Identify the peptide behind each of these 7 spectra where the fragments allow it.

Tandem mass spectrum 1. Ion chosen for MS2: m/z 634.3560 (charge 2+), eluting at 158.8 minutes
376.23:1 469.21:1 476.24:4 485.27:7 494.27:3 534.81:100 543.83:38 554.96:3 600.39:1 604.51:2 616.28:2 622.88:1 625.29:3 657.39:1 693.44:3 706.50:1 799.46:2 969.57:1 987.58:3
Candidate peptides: {"[+229.1629]-LSAVAQSTVY": "good"}
Labelled peaks:
ion	m/z
y4	469.21
b4	600.39
precursor-H2O(2+)	625.29
b6	799.46
b8-H2O	969.57
b8	987.58

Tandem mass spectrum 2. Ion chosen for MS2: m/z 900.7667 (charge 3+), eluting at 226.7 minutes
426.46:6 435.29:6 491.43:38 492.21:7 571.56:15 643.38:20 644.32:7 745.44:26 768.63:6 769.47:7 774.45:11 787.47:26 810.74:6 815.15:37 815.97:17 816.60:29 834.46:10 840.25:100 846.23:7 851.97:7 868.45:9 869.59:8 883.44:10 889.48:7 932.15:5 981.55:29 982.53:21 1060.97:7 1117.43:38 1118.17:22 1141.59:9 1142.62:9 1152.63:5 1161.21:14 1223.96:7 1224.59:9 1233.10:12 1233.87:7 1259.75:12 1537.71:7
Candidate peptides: {"[+229.1629]-GQNNPQIC[+57.0215]PYNLYAEQLSGSAF": "tentative"}
Labelled peaks:
ion	m/z
b7(2+)	491.43
b8(2+)	571.56
b4	643.38
b4 13C	644.32
b12(2+)	815.15
b6	868.45
b14(2+)	932.15
b7	981.55
b7 13C	982.53
b17(2+)	1117.43
b8	1141.59

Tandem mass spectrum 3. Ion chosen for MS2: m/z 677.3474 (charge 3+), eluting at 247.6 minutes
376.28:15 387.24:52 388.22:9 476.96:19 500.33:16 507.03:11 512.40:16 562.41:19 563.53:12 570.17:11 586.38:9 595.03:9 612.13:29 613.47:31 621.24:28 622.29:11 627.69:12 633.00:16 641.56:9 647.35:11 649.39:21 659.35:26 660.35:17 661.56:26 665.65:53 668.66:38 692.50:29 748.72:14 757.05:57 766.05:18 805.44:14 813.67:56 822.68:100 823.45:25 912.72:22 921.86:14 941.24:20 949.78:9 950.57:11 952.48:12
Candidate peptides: {"[+229.1629]-YSLVMEADSGTFLPTGL": "good"}
Labelled peaks:
ion	m/z
y4	387.24
y4 13C	388.22
y5	500.33
b9(2+)	613.47
b10-H2O(2+)	633.00
y6	647.35
b4 or b11(2+)	692.50
b12-H2O(2+)	757.05
b12(2+)	766.05
y8 or b5-H2O	805.44
b13-H2O(2+)	813.67
b13(2+)	822.68
b6	952.48

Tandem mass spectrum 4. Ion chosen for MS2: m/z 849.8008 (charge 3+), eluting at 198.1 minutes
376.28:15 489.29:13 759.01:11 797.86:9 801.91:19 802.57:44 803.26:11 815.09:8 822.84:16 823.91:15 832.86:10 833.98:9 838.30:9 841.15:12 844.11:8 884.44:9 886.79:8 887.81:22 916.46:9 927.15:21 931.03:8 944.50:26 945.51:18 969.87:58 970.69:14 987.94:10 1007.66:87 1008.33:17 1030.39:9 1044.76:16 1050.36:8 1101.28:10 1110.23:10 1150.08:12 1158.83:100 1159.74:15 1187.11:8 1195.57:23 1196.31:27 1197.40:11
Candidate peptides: {"[+229.1629]-VC[+57.0215]N[+0.9840]LIDSGAK[+229.1629]EGASILLDGR": "tentative"}
Labelled peaks:
ion	m/z
b2	489.29
y14(2+)	801.91
b11-H2O(2+)	815.09
y9-NH3	884.44
y16(2+)	916.46
b15(2+)	987.94
y18(2+) or y10	1030.39
b16(2+)	1044.76
b17(2+) or y19-H2O(2+)	1101.28
y19(2+)	1110.23
b18(2+)	1158.83
b19(2+)	1187.11

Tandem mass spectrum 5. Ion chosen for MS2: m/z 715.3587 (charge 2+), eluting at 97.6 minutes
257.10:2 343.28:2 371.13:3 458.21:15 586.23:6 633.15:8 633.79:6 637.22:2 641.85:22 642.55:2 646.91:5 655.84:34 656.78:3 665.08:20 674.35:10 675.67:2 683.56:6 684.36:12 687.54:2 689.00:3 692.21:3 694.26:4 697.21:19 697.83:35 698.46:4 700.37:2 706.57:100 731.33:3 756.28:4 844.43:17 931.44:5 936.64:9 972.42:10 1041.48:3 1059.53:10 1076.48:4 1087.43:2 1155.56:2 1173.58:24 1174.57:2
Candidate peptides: {"[+229.1629]-IDSEGISQNHT": "firm"}
Labelled peaks:
ion	m/z
y2	257.10
b1	343.28
y3	371.13
b2	458.21
y5	586.23
b10(2+)	655.84
b4	674.35
precursor-H2O(2+)	706.57
b5	731.33
y7	756.28
b6	844.43
b7	931.44
y9	972.42
b8-H2O	1041.48
b8	1059.53
y10	1087.43
b9-H2O	1155.56
b9	1173.58
b9 13C	1174.57

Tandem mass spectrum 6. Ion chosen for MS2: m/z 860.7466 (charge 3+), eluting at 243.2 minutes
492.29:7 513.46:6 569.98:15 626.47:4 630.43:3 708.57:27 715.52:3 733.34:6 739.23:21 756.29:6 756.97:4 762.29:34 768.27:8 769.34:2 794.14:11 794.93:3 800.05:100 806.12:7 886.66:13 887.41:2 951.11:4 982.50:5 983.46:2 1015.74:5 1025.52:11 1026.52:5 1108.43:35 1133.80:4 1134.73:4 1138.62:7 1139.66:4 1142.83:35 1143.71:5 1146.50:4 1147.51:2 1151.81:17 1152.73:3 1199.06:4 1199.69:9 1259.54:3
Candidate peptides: {"[+229.1629]-VYPDTGYINYDQLEENASLF": "tentative"}
Labelled peaks:
ion	m/z
b2	492.29
b8(2+)	569.98
b10(2+)	708.57
b11-H2O(2+)	756.97
b13(2+)	886.66
b14(2+)	951.11
b15(2+)	1015.74
b7	1025.52
b7 13C	1026.52
b17(2+)	1108.43
b8	1138.62
b8 13C	1139.66
b18-H2O(2+)	1142.83
b18(2+)	1151.81
b19-H2O(2+)	1199.06

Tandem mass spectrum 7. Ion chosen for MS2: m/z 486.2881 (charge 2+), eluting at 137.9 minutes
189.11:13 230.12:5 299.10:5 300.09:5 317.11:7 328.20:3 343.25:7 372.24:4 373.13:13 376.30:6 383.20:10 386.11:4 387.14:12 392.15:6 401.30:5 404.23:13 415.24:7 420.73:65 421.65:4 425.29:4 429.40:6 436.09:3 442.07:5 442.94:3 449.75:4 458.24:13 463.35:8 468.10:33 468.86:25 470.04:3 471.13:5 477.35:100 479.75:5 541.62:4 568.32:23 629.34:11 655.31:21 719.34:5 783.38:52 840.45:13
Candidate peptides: {"[+229.1629]-IGPASQGL": "firm"}
Labelled peaks:
ion	m/z
y2	189.11
y3-H2O	299.10
y3-NH3	300.09
y3	317.11
b1	343.25
a2	372.24
b2-NH3	383.20
y4-H2O	386.11
y4-NH3	387.14
y4	404.23
y5-NH3	458.24
precursor-H2O(2+)	477.35
b4	568.32
y7	629.34
b5	655.31
b6	783.38
b7	840.45

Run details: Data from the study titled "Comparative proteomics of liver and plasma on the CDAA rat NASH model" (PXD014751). The sample derives from Rattus norvegicus. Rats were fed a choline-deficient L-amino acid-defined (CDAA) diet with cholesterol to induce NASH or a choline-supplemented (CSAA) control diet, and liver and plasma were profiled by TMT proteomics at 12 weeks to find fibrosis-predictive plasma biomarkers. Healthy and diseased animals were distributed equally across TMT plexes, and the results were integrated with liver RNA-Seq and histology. Protein digestion was performed with trypsin. Spectra from Orbitrap Fusion Lumos, fragmentation method CID. MS2 resolution: low (0.5 m/z tolerance).